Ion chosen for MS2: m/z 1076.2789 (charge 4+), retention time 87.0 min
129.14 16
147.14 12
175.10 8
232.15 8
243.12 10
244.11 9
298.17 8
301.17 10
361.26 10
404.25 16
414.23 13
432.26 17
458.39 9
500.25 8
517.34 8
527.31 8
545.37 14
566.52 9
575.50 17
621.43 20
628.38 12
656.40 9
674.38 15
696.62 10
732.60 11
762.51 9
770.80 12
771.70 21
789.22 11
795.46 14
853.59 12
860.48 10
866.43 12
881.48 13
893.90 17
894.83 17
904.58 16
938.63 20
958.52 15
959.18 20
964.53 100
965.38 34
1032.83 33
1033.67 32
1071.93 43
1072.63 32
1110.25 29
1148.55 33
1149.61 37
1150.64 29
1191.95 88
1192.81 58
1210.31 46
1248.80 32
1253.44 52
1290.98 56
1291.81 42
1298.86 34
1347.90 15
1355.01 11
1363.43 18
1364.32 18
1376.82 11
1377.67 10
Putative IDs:
1. SSSGLLEWDSKSDALETLGFLNHYQMKNPNGPYPYTLK via the M+1 peak - toss-up
2. SSSGLLEWDSKSDALETLGFLNHYQMKN[Deamidated]PNGPYPYTLK - long shot
3. SSSGLLEWDSKSDALETLGFLN[Deamidated]HYQMKNPNGPYPYTLK - long shot
4. SSSGLLEWDSKSDALETLGFLNHYQMKNPN[Deamidated]GPYPYTLK - long shot
Peaks accounted for (first sequence): 147.14 = y1; 361.26 = y3; 621.43 = y5; 881.48 = y7; 938.63 = y8; 1149.61 = y10; 575.50 = y10^2; 696.62 = y12^2; 1191.95 = y20^2; 1298.86 = y22^2; 866.43 = y22^3; 1363.43 = y23^2; 1210.31 = y31^3; 1290.98 = y33^3; 175.10 = b2; 432.26 = b5; 545.37 = b6; 674.38 = b7; 860.48 = b8; 732.60 = b14^2; 853.59 = b16^2; 129.14 = y1-H2O; 301.17 = b4-H2O; 414.23 = b5-H2O; 656.40 = b7-H2O; 1110.25 = b21-H2O^2; 404.25 = a5; 517.34 = a6; 1071.93 = precursor-H2O^4; 1150.64 = y10 M+1

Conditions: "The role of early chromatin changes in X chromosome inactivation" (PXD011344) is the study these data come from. The sample material stems from Mus musculus. Sample conditions: strain: TX1072 female embryonic stem cell line or derived clone; material: embryonic stem cell nuclear extract; extract: anti-FLAG immunoprecipitation, on-bead digest. The digest was prepared with trypsin. Run on Orbitrap Fusion, fragmented with HCD. Low-resolution MS/MS; allow 0.5 m/z on fragment masses.